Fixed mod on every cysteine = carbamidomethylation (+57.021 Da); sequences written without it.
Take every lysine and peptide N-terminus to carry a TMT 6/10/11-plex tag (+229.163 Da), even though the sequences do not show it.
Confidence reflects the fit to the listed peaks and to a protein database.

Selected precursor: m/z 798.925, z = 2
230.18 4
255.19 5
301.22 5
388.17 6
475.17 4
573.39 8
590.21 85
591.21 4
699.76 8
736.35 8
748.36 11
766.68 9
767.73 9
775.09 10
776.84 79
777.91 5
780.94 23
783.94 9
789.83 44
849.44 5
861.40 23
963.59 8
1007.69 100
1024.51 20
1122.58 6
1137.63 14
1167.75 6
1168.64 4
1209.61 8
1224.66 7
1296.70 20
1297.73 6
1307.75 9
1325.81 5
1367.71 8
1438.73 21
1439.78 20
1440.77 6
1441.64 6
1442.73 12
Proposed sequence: ASSDGTLYLSTPR, 0.99
Modified residues: only the fixed ones | Molecular formula: C66[13C]4H114N17[15N]O24 | Calculated monoisotopic mass: 1595.8358 Da | Share of listed intensity explained: 61% | Cleavages seen: 10 of 12 | Neutral mass: 1595.835 Da | Order not shown by the fragments: G5-T6, P12-R13
Annotated peaks: 573.39 y5, 736.35 y6 +Y, 849.44 y7 +L, 1007.69 y9 +GT, 1122.58 y10 +D, 1209.61 y11 +S, 1296.70 y12 +S, 301.22 b1 +A, 388.17 b2 +S, 475.17 b3 +S, 590.21 b4 +D, 748.36 b6 +GT, 861.40 b7 +L, 1024.51 b8 +Y, 1137.63 b9 +L, 1224.66 b10 +S, 1325.81 b11 +T, 255.19 y2-NH3, 1307.75 b11-H2O, 789.83 precursor-H2O^2+, 591.21 b4 isotope

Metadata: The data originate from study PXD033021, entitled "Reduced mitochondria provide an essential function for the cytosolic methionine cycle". This one is from Paratrimastix pyriformis. Sample details: material: cells; tmt channels: differential centrifugation subcellular fractions (LOPIT). Protease used: trypsin. For these measurements the instrument was Orbitrap Fusion and fragmentation was done by CID. Fragments were measured at unit resolution, so match them within 0.5 m/z.